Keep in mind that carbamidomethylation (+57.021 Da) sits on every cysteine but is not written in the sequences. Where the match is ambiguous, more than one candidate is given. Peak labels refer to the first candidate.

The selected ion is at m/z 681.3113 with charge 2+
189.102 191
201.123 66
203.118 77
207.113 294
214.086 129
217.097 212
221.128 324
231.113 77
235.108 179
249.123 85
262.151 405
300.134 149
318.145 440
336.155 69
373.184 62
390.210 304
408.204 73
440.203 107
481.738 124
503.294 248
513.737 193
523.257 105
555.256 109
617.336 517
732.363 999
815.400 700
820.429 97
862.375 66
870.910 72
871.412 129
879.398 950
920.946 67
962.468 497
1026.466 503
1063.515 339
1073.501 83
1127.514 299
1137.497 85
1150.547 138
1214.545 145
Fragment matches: 262.151 [y2]; 390.210 [y3]; 503.294 [y4]; 617.336 [y5]; 732.363 [y6]; 879.398 [y7]; 440.203 [y7++]; 1026.466 [y8]; 513.737 [y8++]; 1127.514 [y9]; 1214.545 [y10]; 235.108 [b2]; 336.155 [b3]; 373.184 [y3-NH3]; 815.400 [y7-CH4SO]; 862.375 [y7-NH3]; 408.204 [y7-CH4SO++]; 962.468 [y8-CH4SO]; 481.738 [y8-CH4SO++]; 1063.515 [y9-CH4SO]; 555.256 [y9-H2O++]; 1150.547 [y10-CH4SO]; 217.097 [b2-H2O]; 318.145 [b3-H2O]; 207.113 [a2]; 221.128 [int TF-CO]; 231.113 [int TF-H2O]; 249.123 [int TF]
Best candidate: FSTFM[Oxidation]DNLQSR
P(correct): 0.99
Molecular formula: C58H88N16O20S
Theoretical neutral mass: 1360.6082 Da
Precursor error: -0.1 ppm
Share of listed intensity explained: 87%
Backbone bonds with an ion: 9 of 10
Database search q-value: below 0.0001
Source protein: Sensitive to high expression protein 9, mitochondrial (CTHT_0037090, G0S7P7)
Neutral mass: 1360.608 Da
Order not shown by the fragments: S10-R11

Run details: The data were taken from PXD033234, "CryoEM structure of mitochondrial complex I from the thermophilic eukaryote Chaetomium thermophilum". The sample was prepared from Thermochaetoides thermophila. Sample details: material: purified mitochondrial complex I. The proteins had been digested by trypsin. Mass spectrometer Orbitrap Fusion Lumos, fragmentation HCD.